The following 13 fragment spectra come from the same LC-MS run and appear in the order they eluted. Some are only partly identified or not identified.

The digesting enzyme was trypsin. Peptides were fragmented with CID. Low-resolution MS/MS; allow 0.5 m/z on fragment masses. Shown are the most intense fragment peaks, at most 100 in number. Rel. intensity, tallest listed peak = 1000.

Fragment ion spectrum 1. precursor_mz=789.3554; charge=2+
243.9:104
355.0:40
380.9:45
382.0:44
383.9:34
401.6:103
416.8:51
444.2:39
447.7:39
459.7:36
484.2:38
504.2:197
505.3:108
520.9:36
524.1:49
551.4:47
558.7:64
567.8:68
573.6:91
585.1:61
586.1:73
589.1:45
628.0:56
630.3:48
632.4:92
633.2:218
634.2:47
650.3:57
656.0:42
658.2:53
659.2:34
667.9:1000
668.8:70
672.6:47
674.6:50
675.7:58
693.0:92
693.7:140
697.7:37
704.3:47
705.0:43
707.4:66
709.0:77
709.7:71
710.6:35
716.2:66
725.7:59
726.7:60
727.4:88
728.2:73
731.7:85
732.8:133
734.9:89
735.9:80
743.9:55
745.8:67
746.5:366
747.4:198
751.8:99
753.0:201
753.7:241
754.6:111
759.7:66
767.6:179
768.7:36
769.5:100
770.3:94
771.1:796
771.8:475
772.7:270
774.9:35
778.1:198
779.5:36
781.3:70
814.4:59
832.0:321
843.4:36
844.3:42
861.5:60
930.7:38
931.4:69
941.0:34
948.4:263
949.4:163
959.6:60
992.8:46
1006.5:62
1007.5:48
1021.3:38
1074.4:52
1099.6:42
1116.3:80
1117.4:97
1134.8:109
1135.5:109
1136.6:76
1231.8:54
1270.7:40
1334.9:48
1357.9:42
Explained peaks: 504.2 -> y4, 633.2 -> y5, 746.5 -> y6, 948.4 -> y8, 632.4 -> y11^2, 667.9 -> y12^2, 243.9 -> b2, 444.2 -> b4, 630.3 -> b6, 832.0 -> b8, 1074.4 -> b10, 843.4 -> y7-H2O, 931.4 -> y8-NH3, 1117.4 -> y10-NH3, 634.2 -> y5 M+1, 747.4 -> y6 M+1, 949.4 -> y8 M+1
Proposed peptide: (+57.02)-ADAEGESDLENSRK (confidence 0.45) or AD(+57.02)AEGESDLENSRK (confidence 0.30)

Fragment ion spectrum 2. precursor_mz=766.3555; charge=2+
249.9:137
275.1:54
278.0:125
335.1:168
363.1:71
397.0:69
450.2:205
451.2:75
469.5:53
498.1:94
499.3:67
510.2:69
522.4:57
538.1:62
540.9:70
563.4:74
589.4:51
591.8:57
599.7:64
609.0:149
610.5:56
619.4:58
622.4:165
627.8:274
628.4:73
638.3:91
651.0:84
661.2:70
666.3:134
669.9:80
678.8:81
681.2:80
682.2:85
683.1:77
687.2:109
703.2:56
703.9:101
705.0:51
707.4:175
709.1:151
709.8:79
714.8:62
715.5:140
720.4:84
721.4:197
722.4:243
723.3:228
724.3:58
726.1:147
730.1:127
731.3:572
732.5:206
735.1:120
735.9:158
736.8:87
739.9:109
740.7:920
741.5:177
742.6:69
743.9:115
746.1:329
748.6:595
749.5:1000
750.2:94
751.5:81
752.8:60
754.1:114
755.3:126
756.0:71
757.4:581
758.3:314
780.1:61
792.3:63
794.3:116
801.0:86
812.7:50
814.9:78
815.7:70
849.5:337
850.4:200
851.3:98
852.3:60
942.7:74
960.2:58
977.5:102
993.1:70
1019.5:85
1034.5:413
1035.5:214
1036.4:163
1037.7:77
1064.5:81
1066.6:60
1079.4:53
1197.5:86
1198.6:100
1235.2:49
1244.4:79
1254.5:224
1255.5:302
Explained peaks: 363.1 -> y3, 450.2 -> y4, 563.4 -> y5, 721.4 -> y7, 792.3 -> y8, 849.5 -> y9, 977.5 -> y10, 1034.5 -> y11, 1197.5 -> y12, 1254.5 -> y13, 627.8 -> y13^2, 278.0 -> b2, 335.1 -> b3, 498.1 -> b4, 666.3 -> b6-NH3, 794.3 -> b8-NH3, 1064.5 -> b11-H2O, 757.4 -> precursor-H2O^2, 451.2 -> y4 M+1, 850.4 -> y9 M+1, 1035.5 -> y11 M+1
Proposed peptide: (+57.02)-GYGYGQGAGTLSTDK (confidence 0.80)

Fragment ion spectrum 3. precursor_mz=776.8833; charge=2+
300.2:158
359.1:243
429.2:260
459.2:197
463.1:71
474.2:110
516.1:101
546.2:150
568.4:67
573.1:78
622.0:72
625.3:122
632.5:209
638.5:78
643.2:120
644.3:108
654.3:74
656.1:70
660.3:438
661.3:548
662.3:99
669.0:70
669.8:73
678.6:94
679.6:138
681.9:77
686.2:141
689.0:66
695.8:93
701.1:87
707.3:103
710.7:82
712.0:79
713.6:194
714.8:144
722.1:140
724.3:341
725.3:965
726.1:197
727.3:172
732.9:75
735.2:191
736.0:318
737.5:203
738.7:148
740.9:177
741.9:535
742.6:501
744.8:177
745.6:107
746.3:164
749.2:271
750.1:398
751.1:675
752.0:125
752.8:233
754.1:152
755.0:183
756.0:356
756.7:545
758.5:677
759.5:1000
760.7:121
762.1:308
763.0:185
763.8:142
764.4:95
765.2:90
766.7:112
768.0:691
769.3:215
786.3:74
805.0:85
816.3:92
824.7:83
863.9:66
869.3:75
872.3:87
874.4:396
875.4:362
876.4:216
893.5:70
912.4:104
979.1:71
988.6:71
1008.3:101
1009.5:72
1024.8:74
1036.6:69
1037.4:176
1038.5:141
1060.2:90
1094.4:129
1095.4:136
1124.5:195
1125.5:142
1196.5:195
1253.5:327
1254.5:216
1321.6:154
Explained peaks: 459.2 -> y4, 546.2 -> y5, 660.3 -> y6, 874.4 -> y8, 1037.4 -> y9, 1124.5 -> y10, 1253.5 -> y11, 300.2 -> b2, 429.2 -> b3, 516.1 -> b4, 893.5 -> b7, 1094.4 -> b9, 1321.6 -> b11, 661.3 -> b5-H2O, 768.0 -> precursor-H2O^2, 662.3 -> b5-H2O M+1, 1038.5 -> y9 M+1, 1125.5 -> y10 M+1, 1254.5 -> y11 M+1
Proposed peptide: (+57.02)-IEESYTLNSNLGR (confidence 0.65) or IE(+57.02)ESYTLNSNLGR (confidence 0.05)

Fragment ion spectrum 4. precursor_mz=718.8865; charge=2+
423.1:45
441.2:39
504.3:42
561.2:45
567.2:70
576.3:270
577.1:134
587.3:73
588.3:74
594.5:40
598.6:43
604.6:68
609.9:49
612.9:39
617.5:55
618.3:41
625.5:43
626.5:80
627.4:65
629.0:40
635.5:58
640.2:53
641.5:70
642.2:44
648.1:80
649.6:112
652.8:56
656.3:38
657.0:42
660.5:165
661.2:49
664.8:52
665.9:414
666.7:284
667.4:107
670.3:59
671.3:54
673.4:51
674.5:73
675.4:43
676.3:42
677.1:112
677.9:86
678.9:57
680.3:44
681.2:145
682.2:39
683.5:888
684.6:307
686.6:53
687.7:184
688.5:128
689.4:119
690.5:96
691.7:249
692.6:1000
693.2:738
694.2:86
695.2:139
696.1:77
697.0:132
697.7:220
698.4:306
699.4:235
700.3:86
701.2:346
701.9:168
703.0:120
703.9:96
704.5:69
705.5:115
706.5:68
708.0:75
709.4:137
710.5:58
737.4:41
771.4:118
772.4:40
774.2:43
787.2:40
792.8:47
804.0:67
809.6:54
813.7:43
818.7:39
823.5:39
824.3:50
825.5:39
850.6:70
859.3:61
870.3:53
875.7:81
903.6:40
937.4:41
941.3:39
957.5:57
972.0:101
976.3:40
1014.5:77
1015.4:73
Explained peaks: 587.3 -> y5, 771.4 -> y7, 957.5 -> y9, 1014.5 -> y10, 576.3 -> y11^2, 423.1 -> b3, 567.2 -> b5, 737.4 -> b7, 850.6 -> b8, 772.4 -> y7 M+1
Proposed peptide: (+57.02)-VEHGSVALPAIMR (confidence 0.20) or VE(+57.02)HGSVALPAIMR (confidence 0.20) or VEH(+57.02)GSVALPAIMR (confidence 0.10)

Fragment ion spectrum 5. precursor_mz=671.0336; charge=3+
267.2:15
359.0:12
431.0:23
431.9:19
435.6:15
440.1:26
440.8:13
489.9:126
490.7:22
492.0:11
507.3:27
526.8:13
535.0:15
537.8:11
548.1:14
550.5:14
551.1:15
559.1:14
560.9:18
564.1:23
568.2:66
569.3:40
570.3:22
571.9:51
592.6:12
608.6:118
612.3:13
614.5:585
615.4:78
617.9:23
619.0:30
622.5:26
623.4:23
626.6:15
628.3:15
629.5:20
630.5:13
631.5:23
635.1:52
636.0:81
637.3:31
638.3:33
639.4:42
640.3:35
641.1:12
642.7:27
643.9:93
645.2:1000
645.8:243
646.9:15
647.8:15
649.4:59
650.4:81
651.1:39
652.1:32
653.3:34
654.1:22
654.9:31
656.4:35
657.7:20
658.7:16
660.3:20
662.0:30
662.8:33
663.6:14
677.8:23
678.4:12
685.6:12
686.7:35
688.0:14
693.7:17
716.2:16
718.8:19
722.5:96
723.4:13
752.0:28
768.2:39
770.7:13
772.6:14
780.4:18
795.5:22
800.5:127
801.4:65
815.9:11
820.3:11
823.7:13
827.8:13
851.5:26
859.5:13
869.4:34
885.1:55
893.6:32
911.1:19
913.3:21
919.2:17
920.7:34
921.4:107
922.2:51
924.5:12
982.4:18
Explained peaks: 568.2 -> y5, 639.4 -> y6, 869.4 -> y8, 653.3 -> y12^2, 440.1 -> b4, 571.9 -> b10^2, 722.5 -> b13^2, 645.2 -> y12-NH3^2
Proposed peptide: (+57.02)-VAPDEHPILLTEAPLNPK (confidence 0.65)

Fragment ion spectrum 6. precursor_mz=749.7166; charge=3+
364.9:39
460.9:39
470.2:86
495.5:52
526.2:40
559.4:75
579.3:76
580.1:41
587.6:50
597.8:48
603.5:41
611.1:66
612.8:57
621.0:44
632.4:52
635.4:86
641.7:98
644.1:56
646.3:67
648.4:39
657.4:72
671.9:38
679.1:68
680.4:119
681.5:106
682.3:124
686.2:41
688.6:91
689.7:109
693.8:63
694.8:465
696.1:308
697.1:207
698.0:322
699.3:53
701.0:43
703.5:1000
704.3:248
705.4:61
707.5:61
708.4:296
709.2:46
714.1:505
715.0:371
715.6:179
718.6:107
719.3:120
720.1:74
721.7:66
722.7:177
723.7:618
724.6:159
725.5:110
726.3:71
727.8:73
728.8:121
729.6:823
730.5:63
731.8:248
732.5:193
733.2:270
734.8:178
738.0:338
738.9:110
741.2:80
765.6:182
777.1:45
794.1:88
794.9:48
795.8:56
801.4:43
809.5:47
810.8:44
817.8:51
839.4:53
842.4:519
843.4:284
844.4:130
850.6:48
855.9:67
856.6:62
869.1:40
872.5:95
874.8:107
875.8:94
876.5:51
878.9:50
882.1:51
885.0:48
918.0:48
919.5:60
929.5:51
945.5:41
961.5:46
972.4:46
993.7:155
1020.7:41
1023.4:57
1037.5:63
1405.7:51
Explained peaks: -
Proposed peptide: no confident match

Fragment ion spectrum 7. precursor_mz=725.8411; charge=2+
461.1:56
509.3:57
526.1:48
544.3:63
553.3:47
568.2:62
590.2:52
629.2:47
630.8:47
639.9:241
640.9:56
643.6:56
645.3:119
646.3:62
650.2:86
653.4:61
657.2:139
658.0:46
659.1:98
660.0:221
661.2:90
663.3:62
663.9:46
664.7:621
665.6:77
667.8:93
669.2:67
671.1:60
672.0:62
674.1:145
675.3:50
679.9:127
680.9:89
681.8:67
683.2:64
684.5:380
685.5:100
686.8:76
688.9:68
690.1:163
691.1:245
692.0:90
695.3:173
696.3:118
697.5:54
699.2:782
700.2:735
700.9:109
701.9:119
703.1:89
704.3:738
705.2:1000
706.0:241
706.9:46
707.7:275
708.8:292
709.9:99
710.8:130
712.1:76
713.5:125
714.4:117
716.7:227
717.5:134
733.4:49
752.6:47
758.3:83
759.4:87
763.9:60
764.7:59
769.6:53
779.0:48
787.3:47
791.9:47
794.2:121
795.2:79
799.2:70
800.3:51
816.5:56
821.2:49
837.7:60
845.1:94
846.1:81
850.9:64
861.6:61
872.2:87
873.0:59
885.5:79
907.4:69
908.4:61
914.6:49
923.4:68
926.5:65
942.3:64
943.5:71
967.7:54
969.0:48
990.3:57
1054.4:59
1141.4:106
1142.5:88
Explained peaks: 461.1 -> y3, 590.2 -> y4, 794.2 -> y6, 907.4 -> y7, 1141.4 -> y9, 639.9 -> y10^2, 544.3 -> b4, 657.2 -> b5, 990.3 -> b8, 716.7 -> precursor-H2O^2, 658.0 -> b5 M+1, 795.2 -> y6 M+1, 1142.5 -> y9 M+1
Proposed peptide: (+57.02)-DHSFLGFEWQK (confidence 0.15) or D(+57.02)HSFLGFEWQK (confidence 0.15) or DH(+57.02)SFLGFEWQK (confidence 0.05)

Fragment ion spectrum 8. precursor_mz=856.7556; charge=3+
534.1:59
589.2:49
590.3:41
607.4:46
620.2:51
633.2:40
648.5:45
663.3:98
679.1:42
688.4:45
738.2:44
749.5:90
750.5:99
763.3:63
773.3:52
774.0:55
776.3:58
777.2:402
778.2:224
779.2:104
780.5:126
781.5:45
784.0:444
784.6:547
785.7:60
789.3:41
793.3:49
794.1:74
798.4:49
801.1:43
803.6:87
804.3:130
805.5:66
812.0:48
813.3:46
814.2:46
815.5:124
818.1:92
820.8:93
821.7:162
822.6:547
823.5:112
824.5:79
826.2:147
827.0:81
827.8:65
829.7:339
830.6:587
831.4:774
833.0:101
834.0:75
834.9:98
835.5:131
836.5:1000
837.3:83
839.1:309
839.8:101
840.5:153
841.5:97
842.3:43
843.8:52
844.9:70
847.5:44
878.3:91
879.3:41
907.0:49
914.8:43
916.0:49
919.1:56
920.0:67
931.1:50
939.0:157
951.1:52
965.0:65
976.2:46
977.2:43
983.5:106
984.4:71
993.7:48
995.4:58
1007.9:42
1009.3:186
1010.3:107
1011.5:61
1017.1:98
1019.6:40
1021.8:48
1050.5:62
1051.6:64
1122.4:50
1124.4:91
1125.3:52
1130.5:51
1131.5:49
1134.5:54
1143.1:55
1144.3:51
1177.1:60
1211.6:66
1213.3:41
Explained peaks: 749.5 -> y6, 878.3 -> y7, 1009.3 -> y8, 1122.4 -> y9, 983.5 -> b8, 1130.5 -> b9, 780.5 -> b13^2, 836.5 -> b7-H2O, 837.3 -> b7-H2O M+1, 879.3 -> y7 M+1, 984.4 -> b8 M+1, 1010.3 -> y8 M+1
Proposed peptide: (+57.02)-LLEDRVAEFTTNLMEEEEKSK (confidence 0.30)

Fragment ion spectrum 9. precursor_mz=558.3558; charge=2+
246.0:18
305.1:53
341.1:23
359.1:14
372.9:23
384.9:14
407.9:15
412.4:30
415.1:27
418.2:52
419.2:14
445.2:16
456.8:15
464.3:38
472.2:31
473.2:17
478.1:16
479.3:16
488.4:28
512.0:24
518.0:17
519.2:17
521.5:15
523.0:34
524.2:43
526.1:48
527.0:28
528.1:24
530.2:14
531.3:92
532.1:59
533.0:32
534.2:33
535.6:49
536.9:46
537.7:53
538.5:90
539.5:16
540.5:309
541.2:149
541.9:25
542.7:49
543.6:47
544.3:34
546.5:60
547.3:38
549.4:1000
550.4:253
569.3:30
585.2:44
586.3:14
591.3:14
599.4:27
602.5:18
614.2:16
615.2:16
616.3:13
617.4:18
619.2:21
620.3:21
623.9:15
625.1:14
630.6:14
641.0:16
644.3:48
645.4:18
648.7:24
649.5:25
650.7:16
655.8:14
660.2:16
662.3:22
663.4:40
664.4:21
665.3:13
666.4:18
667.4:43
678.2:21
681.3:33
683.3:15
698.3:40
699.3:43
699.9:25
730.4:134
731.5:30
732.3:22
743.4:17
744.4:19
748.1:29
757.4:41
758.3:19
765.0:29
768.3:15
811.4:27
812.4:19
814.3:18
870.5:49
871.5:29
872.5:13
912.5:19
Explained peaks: 305.1 -> y3, 418.2 -> y4, 531.3 -> y5, 644.3 -> y6, 757.4 -> y7, 870.5 -> y8, 472.2 -> b4, 585.2 -> b5, 811.4 -> b7, 341.1 -> b3-H2O, 549.4 -> precursor-H2O^2, 419.2 -> y4 M+1, 586.3 -> b5 M+1, 645.4 -> y6 M+1, 758.3 -> y7 M+1, 871.5 -> y8 M+1
Proposed peptide: (+57.02)-STLLLLLTGK (confidence 0.70)

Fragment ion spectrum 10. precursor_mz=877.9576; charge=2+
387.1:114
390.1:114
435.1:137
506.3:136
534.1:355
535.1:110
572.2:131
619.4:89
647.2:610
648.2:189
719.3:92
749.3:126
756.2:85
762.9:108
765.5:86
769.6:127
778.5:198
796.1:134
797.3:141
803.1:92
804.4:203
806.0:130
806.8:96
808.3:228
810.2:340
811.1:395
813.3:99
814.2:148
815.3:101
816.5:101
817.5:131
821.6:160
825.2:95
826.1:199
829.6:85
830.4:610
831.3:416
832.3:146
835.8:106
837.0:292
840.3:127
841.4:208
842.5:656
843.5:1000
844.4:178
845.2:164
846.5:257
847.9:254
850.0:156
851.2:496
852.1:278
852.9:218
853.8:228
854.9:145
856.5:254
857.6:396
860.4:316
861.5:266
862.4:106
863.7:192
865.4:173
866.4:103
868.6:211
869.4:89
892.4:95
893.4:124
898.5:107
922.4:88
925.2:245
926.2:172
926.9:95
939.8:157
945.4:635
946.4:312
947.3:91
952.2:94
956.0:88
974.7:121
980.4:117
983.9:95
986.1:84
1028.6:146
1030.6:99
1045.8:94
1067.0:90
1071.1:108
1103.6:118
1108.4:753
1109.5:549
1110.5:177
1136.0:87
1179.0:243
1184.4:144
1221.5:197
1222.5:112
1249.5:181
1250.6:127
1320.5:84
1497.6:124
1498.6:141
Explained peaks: 435.1 -> y3, 506.3 -> y4, 619.4 -> y5, 830.4 -> y7, 945.4 -> y8, 1108.4 -> y9, 1221.5 -> y10, 1497.6 -> y12, 749.3 -> y12^2, 534.1 -> b4, 647.2 -> b5, 810.2 -> b6, 925.2 -> b7, 1249.5 -> b10, 1320.5 -> b11, 813.3 -> y7-NH3, 387.1 -> b3-H2O, 535.1 -> b4 M+1, 648.2 -> b5 M+1, 831.3 -> y7 M+1, 926.2 -> b7 M+1, 946.4 -> y8 M+1, 1109.5 -> y9 M+1, 1222.5 -> y10 M+1, 1250.6 -> b10 M+1, 1498.6 -> y12 M+1
Proposed peptide: (+57.02)-VTFEIYDPNLAFLR (confidence 0.75)

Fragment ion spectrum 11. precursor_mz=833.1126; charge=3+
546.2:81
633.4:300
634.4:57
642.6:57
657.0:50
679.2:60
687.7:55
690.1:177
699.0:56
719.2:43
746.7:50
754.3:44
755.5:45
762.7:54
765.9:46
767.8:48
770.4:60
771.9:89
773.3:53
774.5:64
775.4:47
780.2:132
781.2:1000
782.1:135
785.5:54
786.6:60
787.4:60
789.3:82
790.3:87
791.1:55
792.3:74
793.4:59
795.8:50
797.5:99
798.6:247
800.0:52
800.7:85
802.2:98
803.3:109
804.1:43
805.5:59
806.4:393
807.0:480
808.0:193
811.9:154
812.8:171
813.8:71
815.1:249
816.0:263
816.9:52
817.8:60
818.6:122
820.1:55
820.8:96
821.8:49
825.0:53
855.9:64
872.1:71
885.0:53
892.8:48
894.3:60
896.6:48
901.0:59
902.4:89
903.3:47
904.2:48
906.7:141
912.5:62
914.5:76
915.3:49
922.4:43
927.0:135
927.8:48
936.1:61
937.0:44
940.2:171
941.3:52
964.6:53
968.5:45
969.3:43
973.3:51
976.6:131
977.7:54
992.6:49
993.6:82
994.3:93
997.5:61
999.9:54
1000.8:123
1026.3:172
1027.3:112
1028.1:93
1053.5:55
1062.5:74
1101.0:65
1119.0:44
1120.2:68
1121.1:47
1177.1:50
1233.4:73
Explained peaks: 546.2 -> y5, 902.4 -> y8, 798.6 -> b16^2, 976.6 -> b19^2, 797.5 -> b8-NH3, 633.4 -> b13-H2O^2, 690.1 -> b14-H2O^2, 903.3 -> y8 M+1
Proposed peptide: RASELAVSEVAGLLQADLQN(+0.98)GLNK (confidence 0.25)

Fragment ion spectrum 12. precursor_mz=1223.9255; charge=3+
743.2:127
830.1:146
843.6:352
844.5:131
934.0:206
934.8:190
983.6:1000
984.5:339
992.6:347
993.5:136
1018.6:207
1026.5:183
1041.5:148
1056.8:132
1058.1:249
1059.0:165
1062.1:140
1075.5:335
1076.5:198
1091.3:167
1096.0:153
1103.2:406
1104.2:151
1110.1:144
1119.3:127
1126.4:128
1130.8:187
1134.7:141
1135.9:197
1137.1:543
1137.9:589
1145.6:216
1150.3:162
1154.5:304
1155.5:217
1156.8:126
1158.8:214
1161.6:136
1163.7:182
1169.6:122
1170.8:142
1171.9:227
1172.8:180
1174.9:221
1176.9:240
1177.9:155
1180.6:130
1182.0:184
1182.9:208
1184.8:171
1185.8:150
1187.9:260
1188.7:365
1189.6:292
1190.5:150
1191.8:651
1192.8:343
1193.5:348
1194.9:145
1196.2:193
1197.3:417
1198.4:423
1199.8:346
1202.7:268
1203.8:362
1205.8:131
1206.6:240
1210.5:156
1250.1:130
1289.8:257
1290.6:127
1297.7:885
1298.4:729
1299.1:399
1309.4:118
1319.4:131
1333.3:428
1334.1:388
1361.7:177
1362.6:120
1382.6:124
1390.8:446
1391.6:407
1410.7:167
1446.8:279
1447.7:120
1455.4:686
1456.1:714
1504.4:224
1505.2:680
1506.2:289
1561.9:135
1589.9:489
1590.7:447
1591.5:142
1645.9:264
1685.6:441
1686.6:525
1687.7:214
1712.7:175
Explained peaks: 1390.8 -> y12, 983.6 -> y17^2, 1163.7 -> y21^2, 1298.4 -> y24^2, 1456.1 -> y27^2, 1505.2 -> y28^2, 1561.9 -> y29^2, 1103.2 -> y31^3, 1137.1 -> y32^3, 1075.5 -> b10, 1712.7 -> b32^2, 1076.5 -> b10 M+1
Proposed peptide: NFTQGLVEDAPDGSDASPLVHQ(+0.98)AEVAQQEFLEVK (confidence 0.25) or N(+0.98)FTQGLVEDAPDGSDASPLVHQAEVAQQEFLEVK (confidence 0.20) or NFTQ(+0.98)GLVEDAPDGSDASPLVHQAEVAQQEFLEVK (confidence 0.15) or NFTQGLVEDAPDGSDASPLVHQAEVAQQEFLEVK at M+1 (confidence 0.15)

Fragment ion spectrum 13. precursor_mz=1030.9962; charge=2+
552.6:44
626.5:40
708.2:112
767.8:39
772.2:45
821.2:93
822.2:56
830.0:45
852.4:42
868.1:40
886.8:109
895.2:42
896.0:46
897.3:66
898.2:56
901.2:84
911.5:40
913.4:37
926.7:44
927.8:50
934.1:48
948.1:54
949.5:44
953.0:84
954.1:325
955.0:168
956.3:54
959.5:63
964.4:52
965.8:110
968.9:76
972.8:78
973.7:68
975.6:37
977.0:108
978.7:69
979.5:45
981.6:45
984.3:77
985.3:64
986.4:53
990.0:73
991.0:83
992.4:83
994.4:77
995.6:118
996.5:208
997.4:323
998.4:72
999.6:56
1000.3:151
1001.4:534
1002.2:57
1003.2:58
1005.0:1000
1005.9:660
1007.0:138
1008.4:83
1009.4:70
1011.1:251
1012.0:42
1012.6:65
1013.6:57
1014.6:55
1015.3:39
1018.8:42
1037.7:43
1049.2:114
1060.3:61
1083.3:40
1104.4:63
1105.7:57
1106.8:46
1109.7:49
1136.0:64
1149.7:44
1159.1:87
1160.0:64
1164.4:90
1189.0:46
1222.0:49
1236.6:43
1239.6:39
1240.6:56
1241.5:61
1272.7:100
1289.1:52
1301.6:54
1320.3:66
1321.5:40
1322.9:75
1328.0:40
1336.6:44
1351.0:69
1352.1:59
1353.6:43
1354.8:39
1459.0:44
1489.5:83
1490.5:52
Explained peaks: -
Proposed peptide: no reliable match